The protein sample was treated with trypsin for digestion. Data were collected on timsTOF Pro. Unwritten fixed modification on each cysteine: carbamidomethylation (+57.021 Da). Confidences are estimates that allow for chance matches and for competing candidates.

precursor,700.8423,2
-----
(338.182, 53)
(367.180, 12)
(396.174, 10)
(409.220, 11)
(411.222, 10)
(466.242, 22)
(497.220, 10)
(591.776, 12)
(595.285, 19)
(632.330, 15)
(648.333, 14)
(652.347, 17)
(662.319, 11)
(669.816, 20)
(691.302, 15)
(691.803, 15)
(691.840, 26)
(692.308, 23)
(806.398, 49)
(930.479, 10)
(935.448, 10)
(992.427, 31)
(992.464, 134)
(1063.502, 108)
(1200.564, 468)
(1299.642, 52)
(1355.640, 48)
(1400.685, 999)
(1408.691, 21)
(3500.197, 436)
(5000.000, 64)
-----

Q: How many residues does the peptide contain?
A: 14 amino acid residues.

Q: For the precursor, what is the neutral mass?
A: From (m/z − 1.00728) × 2 we get 1399.670 Da.

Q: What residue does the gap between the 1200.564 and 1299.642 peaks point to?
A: The interval measures 99.078 and matches valine (V), residue mass 99.068.

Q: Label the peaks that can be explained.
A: 648.333 [y6+] | 806.398 [y8+] | 935.448 [y9+] | 992.464 [y10+] | 1063.502 [y11+] | 1200.564 [y12+] | 1299.642 [y13+] | 338.182 [b3+] | 409.220 [b4+] | 466.242 [b5+] | 595.285 [b6+] | 591.776 [y12-H2O++] | 691.840 [precursor-H2O++] | 1400.685 [precursor+]

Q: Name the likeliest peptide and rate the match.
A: TVHAGETGSAESVR [very strong, 99%]

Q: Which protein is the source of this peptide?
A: adenosine deaminase (EDS130_LOCUS36434, A0A814EVJ8, Adineta ricciae), residues 242 to 255; number of other genes with the same peptide: 5.

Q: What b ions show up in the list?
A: b3, b4, b5 and b6.